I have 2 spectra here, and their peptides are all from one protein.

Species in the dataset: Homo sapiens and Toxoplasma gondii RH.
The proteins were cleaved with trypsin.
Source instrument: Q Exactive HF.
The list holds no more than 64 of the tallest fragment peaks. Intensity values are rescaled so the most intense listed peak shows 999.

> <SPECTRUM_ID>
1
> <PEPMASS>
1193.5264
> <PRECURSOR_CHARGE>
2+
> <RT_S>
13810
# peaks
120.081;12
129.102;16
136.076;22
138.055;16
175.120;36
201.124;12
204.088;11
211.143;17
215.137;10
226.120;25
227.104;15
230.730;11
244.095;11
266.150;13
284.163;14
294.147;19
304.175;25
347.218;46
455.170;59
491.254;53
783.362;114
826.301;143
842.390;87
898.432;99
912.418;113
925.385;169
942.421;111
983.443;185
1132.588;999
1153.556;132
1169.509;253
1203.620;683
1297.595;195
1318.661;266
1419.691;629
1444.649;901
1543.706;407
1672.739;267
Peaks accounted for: 1444.649 is y11; 1543.706 is y12; 1169.509 is y9; 1297.595 is y10; 983.443 is y8; 925.385 is b8-17; 826.301 is b7-17; 783.362 is y6; 912.418 is y7; 491.254 is y4; 175.120 is y1; 136.076 is imm(Y); 120.081 is imm(F)
Leading candidate: QTDTMEHVFQWAEYETSQR
Match confidence: 99%
Could also be: none

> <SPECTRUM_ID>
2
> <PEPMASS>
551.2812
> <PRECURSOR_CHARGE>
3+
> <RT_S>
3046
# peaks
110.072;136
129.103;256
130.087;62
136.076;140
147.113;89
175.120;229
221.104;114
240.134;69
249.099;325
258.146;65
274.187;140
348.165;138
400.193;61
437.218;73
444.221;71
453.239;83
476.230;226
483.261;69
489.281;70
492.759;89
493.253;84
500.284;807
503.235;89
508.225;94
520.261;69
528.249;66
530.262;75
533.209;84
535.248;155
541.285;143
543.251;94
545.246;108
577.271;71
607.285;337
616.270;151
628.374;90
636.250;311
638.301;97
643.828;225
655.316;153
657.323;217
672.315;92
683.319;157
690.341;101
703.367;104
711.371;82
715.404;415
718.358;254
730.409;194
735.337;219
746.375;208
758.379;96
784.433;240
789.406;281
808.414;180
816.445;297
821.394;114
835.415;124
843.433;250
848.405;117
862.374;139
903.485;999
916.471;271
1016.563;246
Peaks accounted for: 903.485 is y8; 500.284 is y4; 715.404 is y6; 249.099 is b2; 636.250 is b5; 816.445 is y7; 1016.563 is y9; 175.120 is y1; 476.230 is b4; 643.828 is y11-18(2+); 274.187 is y2; 348.165 is b3; 110.072 is imm(H); 221.104 is a2; 628.374 is y5; 483.261 is y4-17
Leading candidate: (-17.03)-QHVQC(+57.02)LSTSKPEVR
Match confidence: 99%
Could also be: none

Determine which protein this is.
ubiquitinyl hydrolase 1 (BN1205_025850, B9PHR9, Toxoplasma gondii).

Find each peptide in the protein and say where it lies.
QHVQCLSTSKPEVR (96-109), QTDTMEHVFQWAEYETSQR (334-352).

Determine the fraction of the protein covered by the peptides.
Of the 412 residues in the protein, the peptides cover 33, or 8%.